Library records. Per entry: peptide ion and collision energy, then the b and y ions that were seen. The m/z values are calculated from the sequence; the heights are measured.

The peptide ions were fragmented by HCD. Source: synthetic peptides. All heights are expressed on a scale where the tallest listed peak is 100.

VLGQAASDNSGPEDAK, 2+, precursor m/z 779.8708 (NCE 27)
147.11 14 y1
213.16 37 b2
218.15 21 y2
270.18 11 b3
398.24 26 b4
469.28 21 b5
559.27 18 y5
616.29 37 y6
673.79 12 y14 2+
703.33 13 y7
730.34 15 y15 2+
817.37 22 y8
932.40 35 y9
943.45 8 b10
1019.43 84 y10
1090.46 100 y11
1161.50 93 y12
1226.56 14 b13
1346.58 42 y14

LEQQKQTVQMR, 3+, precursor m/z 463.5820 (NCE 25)
175.12 8 y1
243.13 59 b2
267.15 2 y4 2+
306.16 11 y2
371.19 9 b3
378.21 7 b6 2+
428.73 12 b7 2+
434.22 71 y3
445.75 13 y7 2+
499.25 5 b4
509.78 10 y8 2+
533.29 34 y4
573.81 76 y9 2+
627.35 6 b5
634.33 38 y5
638.33 100 y10 2+
755.40 6 b6
762.39 18 y6
856.45 6 b7
890.49 7 y7

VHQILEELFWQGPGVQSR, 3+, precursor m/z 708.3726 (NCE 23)
237.13 3 b2
262.15 7 y2
322.18 17 y6 2+
350.69 16 y7 2+
360.71 1 b6 2+
365.19 2 b3
390.21 14 y3
414.72 10 y8 2+
425.23 4 b7 2+
478.28 2 b4
481.77 10 b8 2+
489.28 3 y4
507.76 23 y9 2+
546.30 4 y5
555.30 11 b9 2+
581.29 8 y10 2+
591.36 4 b5
637.84 2 y11 2+
643.35 41 y6
648.34 19 b10 2+
700.37 100 y7
712.37 15 b11 2+
720.40 5 b6
740.88 17 b12 2+
766.88 1 y13 2+
789.41 1 b13 2+
817.92 2 b14 2+
828.43 32 y8
849.45 14 b7
867.45 3 b15 2+
931.48 2 b16 2+
943.99 1 y16 2+
962.53 26 b8
1014.51 14 y9
1109.60 39 b9
1161.58 4 y10
1295.68 6 b10
1423.74 4 b11
1480.76 2 b12

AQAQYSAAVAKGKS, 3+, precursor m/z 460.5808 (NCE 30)
106.05 4 y1
136.07 11 immonium Y
200.10 100 b2
234.14 3 y2
245.65 1 y5 2+
271.14 10 b3
291.17 9 y3
295.19 4 y6 2+
330.71 6 y7 2+
366.22 6 y8 2+
399.20 2 b4
409.74 10 y9 2+
419.26 11 y4
490.30 26 y5
491.27 17 y10 2+
555.30 3 y11 2+
562.26 2 b5
573.80 3 b12 2+
589.37 15 y6
590.82 29 y12 2+
649.29 1 b6
654.85 1 y13 2+
660.40 18 y7
720.33 1 b7
731.44 12 y8
791.37 1 b8
818.47 19 y9
981.54 19 y10

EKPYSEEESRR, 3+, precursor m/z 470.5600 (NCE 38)
175.12 20 y1
209.63 4 y3 2+
274.15 3 y4 2+
338.67 8 y5 2+
418.25 4 y3
446.71 20 y7 2+
528.24 34 y8 2+
547.29 3 y4
576.77 100 y9 2+
676.34 2 y5